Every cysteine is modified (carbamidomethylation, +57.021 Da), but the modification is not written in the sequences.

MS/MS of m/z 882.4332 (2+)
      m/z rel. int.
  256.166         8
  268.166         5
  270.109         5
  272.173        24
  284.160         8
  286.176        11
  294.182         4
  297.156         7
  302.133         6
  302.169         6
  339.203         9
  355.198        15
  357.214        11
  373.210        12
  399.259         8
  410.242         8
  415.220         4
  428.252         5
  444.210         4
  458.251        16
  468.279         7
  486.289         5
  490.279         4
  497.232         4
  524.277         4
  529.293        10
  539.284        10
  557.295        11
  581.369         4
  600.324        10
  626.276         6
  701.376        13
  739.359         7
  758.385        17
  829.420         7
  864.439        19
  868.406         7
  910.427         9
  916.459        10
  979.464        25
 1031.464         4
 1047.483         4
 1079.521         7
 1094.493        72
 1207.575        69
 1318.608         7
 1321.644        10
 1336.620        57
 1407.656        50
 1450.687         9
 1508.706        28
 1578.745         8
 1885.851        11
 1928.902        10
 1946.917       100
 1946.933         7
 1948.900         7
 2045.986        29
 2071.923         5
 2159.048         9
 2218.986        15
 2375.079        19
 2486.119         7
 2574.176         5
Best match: AALTAEIDDYTAAWPR
Reliability: almost certain
Other candidates: none close
Calculated mass: 1762.8526 Da | Error: -0.4 ppm | Bond coverage: 12 of 15 | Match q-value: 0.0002 | Organism: Streptomyces rimosus | Residues the ladder does not order: A1-L3, P15-R16
Assigned peaks: 1094.493 = y9; 1207.575 = y10; 1336.620 = y11; 1407.656 = y12; 1508.706 = y13; 979.464 = y8; 272.173 = y2; 864.439 = y7; 458.251 = y3; 701.376 = y6; 286.176 = int. ALT; 557.295 = b6; 357.214 = b4; 539.284 = b6-H2O; 529.293 = y4; 600.324 = y5; 339.203 = b4-H2O; 256.166 = b3; 410.242 = b5-H2O; 1318.608 = y11-H2O; 302.133 = int. TAE; 428.252 = b5; 268.166 = int. ALT-H2O; 415.220 = int. LTAE

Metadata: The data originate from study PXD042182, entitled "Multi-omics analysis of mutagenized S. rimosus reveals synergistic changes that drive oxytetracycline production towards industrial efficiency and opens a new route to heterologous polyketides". Taxon: Streptomyces rimosus subsp. rimosus. Sample conditions: material: cells. The peptides come from proteins digested with trypsin. MS/MS acquired on Q Exactive HF. Where isotope peaks gave a fragment's charge, it was converted to its singly charged m/z.